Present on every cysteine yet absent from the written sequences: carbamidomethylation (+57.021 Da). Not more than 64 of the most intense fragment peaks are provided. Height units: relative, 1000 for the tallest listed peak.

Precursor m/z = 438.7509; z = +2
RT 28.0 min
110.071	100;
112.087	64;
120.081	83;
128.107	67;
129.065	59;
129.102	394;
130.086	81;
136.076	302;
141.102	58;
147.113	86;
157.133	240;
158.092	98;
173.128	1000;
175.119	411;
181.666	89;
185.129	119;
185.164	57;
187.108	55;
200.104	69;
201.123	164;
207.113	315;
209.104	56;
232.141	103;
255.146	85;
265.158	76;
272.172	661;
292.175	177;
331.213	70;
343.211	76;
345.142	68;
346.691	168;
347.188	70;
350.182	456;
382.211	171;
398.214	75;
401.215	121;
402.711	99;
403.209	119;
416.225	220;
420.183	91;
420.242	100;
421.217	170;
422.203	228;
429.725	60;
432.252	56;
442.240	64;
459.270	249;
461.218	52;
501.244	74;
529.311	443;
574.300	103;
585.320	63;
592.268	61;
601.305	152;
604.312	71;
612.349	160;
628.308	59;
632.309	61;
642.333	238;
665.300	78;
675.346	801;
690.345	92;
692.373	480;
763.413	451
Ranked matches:
1. IAYKEPR: secure
PTMs: none; Theoretical neutral mass: 875.4865 Da; Error: +0.8 ppm; Bond coverage: 6 of 6; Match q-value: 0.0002; Organism: Mycobacterium tuberculosis; Measured neutral mass: 875.487 Da; Stretches of unproven order: none
Labelled peaks:
175.119,y1
272.172,y2
401.215,y3
529.311,y4
265.158,y4++
692.373,y5
346.691,y5++
763.413,y6
382.211,y6++
185.129,b2
158.092,y1-NH3
255.146,y2-NH3
675.346,y5-NH3
157.133,a2
112.087,R-NH3 immonium
136.076,Y immonium

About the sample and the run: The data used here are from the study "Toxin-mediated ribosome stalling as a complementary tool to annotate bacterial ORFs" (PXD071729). Species: Mycobacterium tuberculosis H37Rv. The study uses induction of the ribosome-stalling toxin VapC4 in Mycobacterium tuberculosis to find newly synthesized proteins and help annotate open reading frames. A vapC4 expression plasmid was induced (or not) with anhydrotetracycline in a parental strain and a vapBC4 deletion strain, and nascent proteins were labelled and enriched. Digestion protease: trypsin. Acquired on Orbitrap Eclipse.